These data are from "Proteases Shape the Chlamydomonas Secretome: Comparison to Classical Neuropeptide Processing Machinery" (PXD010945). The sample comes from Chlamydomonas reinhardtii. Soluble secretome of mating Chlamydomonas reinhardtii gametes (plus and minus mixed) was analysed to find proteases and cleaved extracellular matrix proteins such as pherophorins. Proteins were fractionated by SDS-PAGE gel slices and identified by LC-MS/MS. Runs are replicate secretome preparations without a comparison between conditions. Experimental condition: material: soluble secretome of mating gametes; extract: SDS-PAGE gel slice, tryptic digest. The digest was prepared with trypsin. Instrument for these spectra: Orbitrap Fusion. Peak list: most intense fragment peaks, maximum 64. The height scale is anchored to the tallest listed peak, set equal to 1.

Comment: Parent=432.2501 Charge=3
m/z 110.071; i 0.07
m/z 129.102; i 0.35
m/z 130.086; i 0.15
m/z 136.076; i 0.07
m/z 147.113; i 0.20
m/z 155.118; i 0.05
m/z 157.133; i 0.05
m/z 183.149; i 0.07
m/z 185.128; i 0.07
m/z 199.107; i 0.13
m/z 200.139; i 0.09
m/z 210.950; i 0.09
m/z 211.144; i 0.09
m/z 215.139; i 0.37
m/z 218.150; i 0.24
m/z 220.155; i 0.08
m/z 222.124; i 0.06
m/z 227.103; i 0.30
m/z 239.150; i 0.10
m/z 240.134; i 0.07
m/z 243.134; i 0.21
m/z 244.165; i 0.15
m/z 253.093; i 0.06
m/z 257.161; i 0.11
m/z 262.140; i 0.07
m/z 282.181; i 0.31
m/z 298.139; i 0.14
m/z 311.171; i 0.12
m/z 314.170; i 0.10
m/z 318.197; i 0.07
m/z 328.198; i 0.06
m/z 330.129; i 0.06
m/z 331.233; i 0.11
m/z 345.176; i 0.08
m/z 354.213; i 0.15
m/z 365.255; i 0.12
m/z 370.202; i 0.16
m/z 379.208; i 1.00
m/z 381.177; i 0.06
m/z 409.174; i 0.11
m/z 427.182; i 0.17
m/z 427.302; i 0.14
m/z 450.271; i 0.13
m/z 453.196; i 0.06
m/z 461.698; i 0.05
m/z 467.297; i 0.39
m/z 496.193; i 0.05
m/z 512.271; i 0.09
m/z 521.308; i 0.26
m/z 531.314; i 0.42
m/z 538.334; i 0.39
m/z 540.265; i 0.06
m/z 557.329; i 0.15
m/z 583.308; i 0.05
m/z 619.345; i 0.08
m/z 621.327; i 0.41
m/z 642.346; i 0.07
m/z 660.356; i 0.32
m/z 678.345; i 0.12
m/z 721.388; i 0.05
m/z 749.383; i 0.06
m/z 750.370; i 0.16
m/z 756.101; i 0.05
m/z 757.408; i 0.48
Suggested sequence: KQPLAPEAEIAK (99%)
Modified residues: none
Precursor error: -0.6 ppm
Bond coverage: 9 of 11
Source protein: Lupus La protein (CHLRE_17g724200v5, A0A2K3CQH8)
Measured neutral mass: 1293.728 Da
Explained peaks: 129.102 y1-H2O, 130.086 y1-NH3, 147.113 y1, 157.133 internal LA-CO, 183.149 internal PL-CO, 185.128 internal LA, 199.107 internal PE-CO, 200.139 y2-H2O, 211.144 internal PL, 215.139 internal EI-CO, 218.150 y2, 227.103 internal PE, 239.150 b2-H2O, 240.134 b2-NH3, 243.134 internal EI, 257.161 b2, 282.181 internal PLA, 298.139 internal APE, 314.170 internal AEI, 318.197 b6 2+, 330.129 internal EAE, 331.233 y3, 354.213 b3, 370.202 y7-H2O 2+, 379.208 y7 2+, 427.182 internal PEAE, 450.271 b4-NH3, 467.297 b4, 521.308 b5-NH3, 531.314 y5, 538.334 b5, 540.265 internal PEAEI, 642.346 y6-H2O, 660.356 y6, 757.408 y7